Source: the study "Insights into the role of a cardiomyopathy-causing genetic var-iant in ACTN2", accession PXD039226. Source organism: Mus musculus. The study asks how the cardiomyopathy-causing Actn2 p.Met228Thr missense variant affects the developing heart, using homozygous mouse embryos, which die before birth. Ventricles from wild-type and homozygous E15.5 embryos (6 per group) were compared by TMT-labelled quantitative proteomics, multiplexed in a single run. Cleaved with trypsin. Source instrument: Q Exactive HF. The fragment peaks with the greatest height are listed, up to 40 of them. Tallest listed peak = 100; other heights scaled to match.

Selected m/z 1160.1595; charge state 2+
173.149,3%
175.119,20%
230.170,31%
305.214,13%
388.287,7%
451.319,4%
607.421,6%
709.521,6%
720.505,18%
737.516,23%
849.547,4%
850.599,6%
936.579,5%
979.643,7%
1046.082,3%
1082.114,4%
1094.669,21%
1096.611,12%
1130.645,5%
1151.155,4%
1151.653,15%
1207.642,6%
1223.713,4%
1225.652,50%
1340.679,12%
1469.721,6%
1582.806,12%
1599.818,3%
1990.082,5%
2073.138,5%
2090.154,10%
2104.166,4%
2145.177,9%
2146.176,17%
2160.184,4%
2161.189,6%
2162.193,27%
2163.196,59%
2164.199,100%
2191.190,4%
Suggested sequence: (tmtpro)-K(tmtpro)LEDEC(cam)SELK(tmtpro)R, probability 99%
Modifications: a TMTpro tag on the N-terminus, a TMTpro tag on K1, carbamidomethylation on C6 and a TMTpro tag on K10
Precursor mass error: -1.8 ppm
Explained intensity: 45%
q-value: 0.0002
Protein: Myosin-7 (Myh7, Q91Z83)
Residues: 942-952
Taxon: Mus musculus
Neutral mass: 2318.304 Da
Residues whose order the peaks leave open: none
Ions assigned:
173.149,3% <unknown>
175.119,20% <y1+>
230.170,31% <unknown>
305.214,13% <whole tag>
388.287,7% <unknown>
451.319,4% <unknown>
607.421,6% <y2+>
709.521,6% <a1+>
720.505,18% <y3+>
737.516,23% <b1+>
849.547,4% <y4+>
850.599,6% <b2+>
936.579,5% <y5+>
979.643,7% <b3+>
1046.082,3% <unknown>
1082.114,4% <unknown>
1094.669,21% <b4+>
1096.611,12% <y6+>
1130.645,5% <unknown>
1151.155,4% <p-H2O++>
1151.653,15% <p-NH3++>
1207.642,6% <y7-H2O+>
1223.713,4% <b5+>
1225.652,50% <y7+>
1340.679,12% <y8+>
1469.721,6% <y9+>
1582.806,12% <y10+>
1599.818,3% <b8+>
1990.082,5% <unknown>
2073.138,5% <unknown>
2090.154,10% <unknown>
2104.166,4% <unknown>
2145.177,9% <unknown>
2146.176,17% <unknown>
2160.184,4% <unknown>
2161.189,6% <unknown>
2162.193,27% <unknown>
2163.196,59% <unknown>
2164.199,100% <unknown>
2191.190,4% <unknown>